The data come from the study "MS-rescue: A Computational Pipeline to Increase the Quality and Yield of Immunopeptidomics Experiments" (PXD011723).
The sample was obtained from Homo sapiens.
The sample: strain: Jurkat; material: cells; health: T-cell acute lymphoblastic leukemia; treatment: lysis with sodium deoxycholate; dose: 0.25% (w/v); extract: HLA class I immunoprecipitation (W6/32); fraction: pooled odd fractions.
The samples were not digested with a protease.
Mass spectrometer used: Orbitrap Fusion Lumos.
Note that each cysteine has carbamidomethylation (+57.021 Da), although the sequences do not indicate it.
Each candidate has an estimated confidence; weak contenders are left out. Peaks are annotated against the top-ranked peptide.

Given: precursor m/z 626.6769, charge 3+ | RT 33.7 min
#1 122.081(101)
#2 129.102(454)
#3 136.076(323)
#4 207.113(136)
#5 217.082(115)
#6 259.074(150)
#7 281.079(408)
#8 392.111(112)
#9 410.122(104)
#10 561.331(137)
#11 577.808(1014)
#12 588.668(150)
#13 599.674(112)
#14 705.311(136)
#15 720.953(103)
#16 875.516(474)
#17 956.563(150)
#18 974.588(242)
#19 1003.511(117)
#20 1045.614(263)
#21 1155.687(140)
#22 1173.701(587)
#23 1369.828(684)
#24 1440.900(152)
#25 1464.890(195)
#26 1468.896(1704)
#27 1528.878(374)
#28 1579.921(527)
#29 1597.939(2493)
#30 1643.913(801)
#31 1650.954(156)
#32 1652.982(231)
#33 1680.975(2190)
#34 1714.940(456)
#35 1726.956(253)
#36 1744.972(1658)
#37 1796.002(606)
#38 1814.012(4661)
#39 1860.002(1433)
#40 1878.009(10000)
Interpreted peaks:
136.076,imm Y
207.113,a2
217.082,y2-CH4SO
281.079,y2
392.111,y3-H2O
410.122,y3
705.311,y6
875.516,b7
956.563,b8-H2O
1003.511,y9
1045.614,b9
1155.687,b10-H2O
1173.701,b10
1369.828,b12
1440.900,a13
1464.890,y13-CH4SO
1468.896,b13
1528.878,y13
1579.921,b14-H2O
1597.939,b14
1643.913,y14
1650.954,y15-CH4SO
1680.975,b15-CH4SO
1714.940,y15
1726.956,b15-H2O
1744.972,b15
1878.009,precursor
Leading candidate: YADKRIKVAKPVVEM(+15.99)D
Conf.: firm, 99%
Molecular formula: C83H140N22O25S
Calculated monoisotopic mass: 1877.0081 Da
Mass error: +0.4 ppm
Explained intensity: 72%
Protein match: Isocitrate dehydrogenase [NADP], mitochondrial (IDH2, P48735)
Organism: Homo sapiens
Order not fixed by the main ion series: K4-K7, V8-A9, P11-V12